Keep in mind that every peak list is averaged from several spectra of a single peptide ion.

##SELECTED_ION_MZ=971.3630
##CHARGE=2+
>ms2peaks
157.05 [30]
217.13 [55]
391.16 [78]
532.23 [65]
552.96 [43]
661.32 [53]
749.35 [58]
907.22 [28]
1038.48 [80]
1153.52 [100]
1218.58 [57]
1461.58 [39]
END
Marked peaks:
y3 391.16
y12 1461.58
Possible peptides:
#1 M(+15.99)ADFDEDEM(+15.99)NM(+15.99)SSFPK | 0.60

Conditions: The biological source of the sample is Zea mays. Fragmentation method: HCD. The fragment scans are low resolution (about ±0.5 m/z).